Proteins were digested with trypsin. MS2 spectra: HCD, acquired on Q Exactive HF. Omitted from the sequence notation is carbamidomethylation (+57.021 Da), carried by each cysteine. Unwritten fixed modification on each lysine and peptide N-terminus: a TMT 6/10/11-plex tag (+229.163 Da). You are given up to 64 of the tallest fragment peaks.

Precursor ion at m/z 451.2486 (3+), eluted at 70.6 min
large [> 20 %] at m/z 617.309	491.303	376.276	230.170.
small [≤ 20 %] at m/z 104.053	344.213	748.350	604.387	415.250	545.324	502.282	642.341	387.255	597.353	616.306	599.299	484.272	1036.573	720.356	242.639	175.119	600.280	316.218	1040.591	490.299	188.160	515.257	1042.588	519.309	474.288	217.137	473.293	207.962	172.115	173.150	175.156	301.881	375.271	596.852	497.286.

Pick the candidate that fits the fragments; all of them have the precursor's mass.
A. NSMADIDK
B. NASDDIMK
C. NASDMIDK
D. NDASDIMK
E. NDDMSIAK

C
Ion matches (b and y): 5 for A, 5 for B, 8 for C, 3 for D and 2 for E.

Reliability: 0.99
Annotation:
104.05	imm(M)
230.17	whole tag
316.22	a1+
344.21	b1+
376.28	y1+
387.26	a2+
415.25	b2+
473.29	y2-H2O+
474.29	a3+
484.27	b3-H2O+
491.30	y2+
502.28	b3+
599.30	b4-H2O+
600.28	b4-NH3+
604.39	y3+
617.31	b4+
720.36	a5+
748.35	b5+